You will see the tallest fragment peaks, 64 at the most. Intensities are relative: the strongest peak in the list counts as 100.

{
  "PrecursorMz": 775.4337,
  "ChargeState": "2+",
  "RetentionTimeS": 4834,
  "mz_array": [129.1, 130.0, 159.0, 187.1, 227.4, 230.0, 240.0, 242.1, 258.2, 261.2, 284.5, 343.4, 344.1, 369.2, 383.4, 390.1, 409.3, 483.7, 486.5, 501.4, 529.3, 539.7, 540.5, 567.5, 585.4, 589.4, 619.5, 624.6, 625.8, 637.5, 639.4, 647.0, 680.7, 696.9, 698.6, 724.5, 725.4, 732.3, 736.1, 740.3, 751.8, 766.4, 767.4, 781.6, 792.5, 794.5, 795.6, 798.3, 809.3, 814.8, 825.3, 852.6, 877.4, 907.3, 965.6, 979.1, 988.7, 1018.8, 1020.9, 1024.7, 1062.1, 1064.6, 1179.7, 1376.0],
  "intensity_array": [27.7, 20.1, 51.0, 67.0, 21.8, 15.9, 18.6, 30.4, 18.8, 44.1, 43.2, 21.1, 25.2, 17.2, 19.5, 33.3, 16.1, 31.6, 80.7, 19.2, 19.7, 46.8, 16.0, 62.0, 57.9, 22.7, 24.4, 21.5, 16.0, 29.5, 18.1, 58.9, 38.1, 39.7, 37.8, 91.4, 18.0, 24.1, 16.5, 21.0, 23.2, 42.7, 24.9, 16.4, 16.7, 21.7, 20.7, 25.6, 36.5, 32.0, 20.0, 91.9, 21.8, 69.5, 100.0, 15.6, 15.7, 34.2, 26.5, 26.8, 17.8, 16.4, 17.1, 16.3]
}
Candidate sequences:
* ASVLDVLKSEGYIR, 0.99
Cleavages seen: 10 of 13; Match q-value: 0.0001; From protein: Small ribosomal subunit protein uS8 (rpsH, A0A1S1PAI5); Protein positions: 33-46; Organism: Methylorubrum extorquens; Neutral mass: 1548.853 Da; Order not shown by the fragments: E10-I13
Peak assignments:
| m/z | ion |
|---|---|
| 159.0 | b2 |
| 258.2 | b3 |
| 343.4 | a4 |
| 483.7 | y8^2 |
| 486.5 | b5 |
| 567.5 | b6-18 |
| 585.4 | b6 |
| 619.5 | y5-18 |
| 637.5 | y5 |
| 647.0 | y11^2 |
| 696.9 | y12^2 |
| 698.6 | b7 |
| 724.5 | y6 |
| 725.4 | y6 13C |
| 740.3 | y13^2 |
| 766.4 | prec-18^2 |
| 852.6 | y7 |
| 965.6 | y8 |
| 1024.7 | b10-18 |
| 1064.6 | y9 |
| 1179.7 | y10 |
| 1376.0 | b13 |

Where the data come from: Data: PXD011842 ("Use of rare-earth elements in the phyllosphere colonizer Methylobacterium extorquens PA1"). Sample organism: Methylorubrum extorquens PA1. Experimental condition: strain: PA1; material: bacterial cells. The proteins were cleaved with trypsin. Run on Orbitrap Fusion, fragmented with HCD. The fragment scans are low resolution (about ±0.5 m/z).